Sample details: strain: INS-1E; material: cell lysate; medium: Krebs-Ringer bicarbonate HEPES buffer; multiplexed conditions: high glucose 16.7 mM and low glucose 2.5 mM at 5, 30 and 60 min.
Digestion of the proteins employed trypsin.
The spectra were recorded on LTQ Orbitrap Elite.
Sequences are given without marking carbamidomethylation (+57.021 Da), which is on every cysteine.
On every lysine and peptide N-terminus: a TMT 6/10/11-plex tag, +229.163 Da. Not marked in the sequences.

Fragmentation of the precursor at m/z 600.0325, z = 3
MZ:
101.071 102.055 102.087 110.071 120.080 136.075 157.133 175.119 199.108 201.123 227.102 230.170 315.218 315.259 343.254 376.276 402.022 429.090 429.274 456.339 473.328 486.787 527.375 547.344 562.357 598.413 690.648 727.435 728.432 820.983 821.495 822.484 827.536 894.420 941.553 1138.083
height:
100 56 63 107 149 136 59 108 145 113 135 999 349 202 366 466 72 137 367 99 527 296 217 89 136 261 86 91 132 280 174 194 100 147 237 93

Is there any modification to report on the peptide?
No, none.

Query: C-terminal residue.
That is lysine (K).

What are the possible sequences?
1) LLAAIDDIDRPK (confidence 99%)

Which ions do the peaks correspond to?
whole tag: 230.17
y3^2: 315.22
a1: 315.26
b1: 343.25
y1: 376.28
y5^2: 429.27
b2: 456.34
y2: 473.33
y6^2: 486.79
b3: 527.38
b4: 598.41
y4-NH3: 727.44
b7: 941.55

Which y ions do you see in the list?
y1, y2, y3, y5 and y6.

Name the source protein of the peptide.
Syndetin (Vps50, F1LSG8), residues 952 to 963; number of other genes with the same peptide: 2.